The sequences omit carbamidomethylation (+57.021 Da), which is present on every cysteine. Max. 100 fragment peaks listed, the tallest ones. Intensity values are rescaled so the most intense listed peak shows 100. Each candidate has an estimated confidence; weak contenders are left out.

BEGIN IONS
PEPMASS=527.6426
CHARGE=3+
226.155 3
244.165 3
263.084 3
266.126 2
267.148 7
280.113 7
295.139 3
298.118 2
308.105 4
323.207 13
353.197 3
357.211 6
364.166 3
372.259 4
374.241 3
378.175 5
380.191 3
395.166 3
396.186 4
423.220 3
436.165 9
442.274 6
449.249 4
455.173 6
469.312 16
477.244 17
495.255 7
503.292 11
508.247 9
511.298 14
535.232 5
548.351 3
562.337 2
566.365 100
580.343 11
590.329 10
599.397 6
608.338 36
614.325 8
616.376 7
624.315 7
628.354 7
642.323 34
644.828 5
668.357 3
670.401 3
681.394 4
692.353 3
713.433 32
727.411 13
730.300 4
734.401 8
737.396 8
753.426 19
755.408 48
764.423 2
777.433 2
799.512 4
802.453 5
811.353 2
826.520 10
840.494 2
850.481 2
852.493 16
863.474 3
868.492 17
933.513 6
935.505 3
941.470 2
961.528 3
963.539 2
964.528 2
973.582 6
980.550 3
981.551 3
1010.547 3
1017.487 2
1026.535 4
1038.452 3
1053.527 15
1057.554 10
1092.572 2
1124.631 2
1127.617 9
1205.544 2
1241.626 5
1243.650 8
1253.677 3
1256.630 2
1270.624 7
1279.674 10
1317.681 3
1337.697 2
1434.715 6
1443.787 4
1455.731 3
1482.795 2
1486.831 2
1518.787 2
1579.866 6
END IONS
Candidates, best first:
#1 PVAGPSVFLFPPKPK - 99%
Modifications: none | Precursor mass error: -4.2 ppm | Backbone bonds with an ion: 8 of 14 | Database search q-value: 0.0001 | Source protein: IgG2 (IGHG2, A0A4E9G461) | Organism: Mus musculus | Observed mass: 1579.906 Da | Order not fixed by the main ion series: P1-P5, S6-V7, P14-K15
Annotated peaks: y2-H2O (226.155), y2 (244.165), PPK internal (323.207), y3 (372.259), y4 (469.312), y5 (566.365), y10++ (580.343), b7-H2O (590.329), b7 (608.338), y6 (713.433), a8 (727.411), b8-H2O (737.396), b8 (755.408), y7 (826.520), a9 (840.494), b9-H2O (850.481), b9 (868.492), y8 (973.582)

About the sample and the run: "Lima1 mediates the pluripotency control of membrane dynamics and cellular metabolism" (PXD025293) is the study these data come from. Sample origin: Mus musculus. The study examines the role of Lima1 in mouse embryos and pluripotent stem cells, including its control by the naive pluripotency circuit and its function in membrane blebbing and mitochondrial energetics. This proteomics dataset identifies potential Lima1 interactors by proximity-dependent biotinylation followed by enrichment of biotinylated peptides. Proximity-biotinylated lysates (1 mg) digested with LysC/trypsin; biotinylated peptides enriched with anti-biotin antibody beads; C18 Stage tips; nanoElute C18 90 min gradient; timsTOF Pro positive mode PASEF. Sample conditions: treatment: proximity-dependent biotinylation of Lima1 interactors; extract: anti-biotin antibody enrichment of biotinylated peptides. Proteins were cut into peptides with trypsin. The mass spectrometer was timsTOF Pro. Where isotope peaks gave a fragment's charge, it was converted to its singly charged m/z.